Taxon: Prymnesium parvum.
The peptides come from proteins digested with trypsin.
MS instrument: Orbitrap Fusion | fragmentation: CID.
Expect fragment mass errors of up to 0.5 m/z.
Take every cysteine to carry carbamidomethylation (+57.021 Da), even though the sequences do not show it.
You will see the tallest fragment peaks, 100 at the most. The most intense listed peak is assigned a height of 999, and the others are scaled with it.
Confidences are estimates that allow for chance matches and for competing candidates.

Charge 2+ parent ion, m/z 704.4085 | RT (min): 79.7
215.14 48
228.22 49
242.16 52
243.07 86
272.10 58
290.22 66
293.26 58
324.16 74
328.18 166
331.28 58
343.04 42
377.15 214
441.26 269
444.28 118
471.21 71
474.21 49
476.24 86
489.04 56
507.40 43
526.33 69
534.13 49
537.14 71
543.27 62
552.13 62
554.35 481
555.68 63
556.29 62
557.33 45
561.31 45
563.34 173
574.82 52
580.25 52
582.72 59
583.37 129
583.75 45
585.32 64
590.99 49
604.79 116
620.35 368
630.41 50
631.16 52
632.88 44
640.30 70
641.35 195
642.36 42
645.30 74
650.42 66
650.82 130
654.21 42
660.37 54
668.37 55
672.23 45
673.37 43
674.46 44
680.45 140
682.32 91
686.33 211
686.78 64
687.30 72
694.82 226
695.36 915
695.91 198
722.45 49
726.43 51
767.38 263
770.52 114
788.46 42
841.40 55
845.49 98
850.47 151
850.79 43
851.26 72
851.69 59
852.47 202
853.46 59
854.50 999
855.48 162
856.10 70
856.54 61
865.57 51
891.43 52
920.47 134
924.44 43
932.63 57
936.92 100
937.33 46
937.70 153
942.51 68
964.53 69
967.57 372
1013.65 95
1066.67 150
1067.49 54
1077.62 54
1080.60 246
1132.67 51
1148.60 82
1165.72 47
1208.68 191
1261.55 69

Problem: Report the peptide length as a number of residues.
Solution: The peptide is 13 residues long.

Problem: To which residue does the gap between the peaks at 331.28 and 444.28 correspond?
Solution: gap=113.00; residue=leucine or isoleucine (L/I); residue mass=113.08

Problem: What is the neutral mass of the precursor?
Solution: A neutral mass of 1406.802 Da follows from (m/z − 1.00728) × 2.

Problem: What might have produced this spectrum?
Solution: ELVESGIHVLAIK
Assignment confidence: 99%
Next best: none in contention

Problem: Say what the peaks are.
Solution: 331.28 y3 +AIK, 444.28 y4 +L, 543.27 y5 +V, 680.45 y6 +H, 850.47 y8 +GI, 937.70 y9 +S, 1066.67 y10 +E, 1165.72 y11 +V, 583.37 y11^2+, 243.07 b2 +EL, 471.21 b4 +VE, 865.57 b8, 964.53 b9 +V, 1077.62 b10 +L, 1148.60 b11 +A, 242.16 y2-18, 324.16 b3-18, 215.14 a2, 695.36 p-18^2+, 1067.49 y10 13C